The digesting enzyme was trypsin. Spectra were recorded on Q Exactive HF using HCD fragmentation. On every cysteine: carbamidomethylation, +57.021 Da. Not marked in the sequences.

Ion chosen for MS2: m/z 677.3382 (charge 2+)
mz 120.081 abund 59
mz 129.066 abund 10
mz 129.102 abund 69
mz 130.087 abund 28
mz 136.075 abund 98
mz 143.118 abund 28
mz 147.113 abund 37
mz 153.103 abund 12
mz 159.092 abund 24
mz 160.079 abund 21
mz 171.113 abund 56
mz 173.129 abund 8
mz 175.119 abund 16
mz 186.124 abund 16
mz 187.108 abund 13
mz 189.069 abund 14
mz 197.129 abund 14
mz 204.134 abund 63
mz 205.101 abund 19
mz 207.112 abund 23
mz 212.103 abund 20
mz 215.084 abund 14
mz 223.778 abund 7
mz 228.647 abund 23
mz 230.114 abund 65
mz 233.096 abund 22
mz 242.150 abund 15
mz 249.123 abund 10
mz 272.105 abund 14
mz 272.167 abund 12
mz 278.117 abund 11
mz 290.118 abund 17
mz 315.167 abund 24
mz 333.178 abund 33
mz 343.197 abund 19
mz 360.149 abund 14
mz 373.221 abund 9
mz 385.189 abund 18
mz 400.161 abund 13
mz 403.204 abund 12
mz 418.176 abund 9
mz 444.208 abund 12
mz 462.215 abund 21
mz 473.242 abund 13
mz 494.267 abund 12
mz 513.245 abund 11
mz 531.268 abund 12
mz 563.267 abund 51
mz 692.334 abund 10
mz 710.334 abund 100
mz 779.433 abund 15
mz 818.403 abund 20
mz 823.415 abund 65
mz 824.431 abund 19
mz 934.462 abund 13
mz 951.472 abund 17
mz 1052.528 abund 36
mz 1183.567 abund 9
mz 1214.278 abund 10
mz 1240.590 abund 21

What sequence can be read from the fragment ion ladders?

The precursor m/z of 677.3382 at charge 2+ translates to a neutral mass of 1352.662 Da.

Starting from water plus a proton (19.018), the y series reads from the C-terminus:
y1 147.113: +128.095 = K
y2 204.134: +57.021 = G
y3 333.178: +129.044 = E
y4 462.215: +129.037 = E
y5 563.267: +101.052 = T
y6 710.334: +147.067 = F
y7 823.415: +113.081 = L/I
y8 951.472: +128.057 = Q
y9 1052.528: +101.056 = T
y10 1183.567: +131.039 = M
y11 1240.590: +57.023 = G
Remainder from the last y ion to MH+: 113.08 = L/I

In the b series, reading runs from the N-terminus and begins at a proton (1.007):
b2 171.113: +170.106 = possibly A + V, or G + L/I
b4 403.204: +232.091 = possibly M + T
b5 531.268: +128.064 = Q

Spectrum assigned to LGMTQIFTEEGK (calc. 1352.665 Da). The masses do not tell L from I, so that choice is not read from the ladders.

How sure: 99%
What each peak is: F immonium at 120.08; y1-H2O at 129.10; y1-NH3 at 130.09; a2 at 143.12; y1 at 147.11; b2-H2O at 153.10; b2 at 171.11; y2-H2O at 186.12; y2-NH3 at 187.11; int(GM) at 189.07; y2 at 204.13; int(MT-CO) at 205.10; int(TQ-H2O) at 212.10; int(MT-H2O) at 215.08; int(TQ) at 230.11; int(MT) at 233.10; int(QI) at 242.15; int(FT) at 249.12; int(GMT-H2O) at 272.11; int(GMT) at 290.12; y3-H2O at 315.17; y3 at 333.18; int(TQI) at 343.20; b4-H2O at 385.19; b4 at 403.20; int(GMTQ) at 418.18; y4-H2O at 444.21; y4 at 462.22; b5-H2O at 513.25; b5 at 531.27; y5 at 563.27; y6-H2O at 692.33; y6 at 710.33; y7 at 823.42; y8-NH3 at 934.46; y8 at 951.47; y9 at 1052.53; y10 at 1183.57; y11 at 1240.59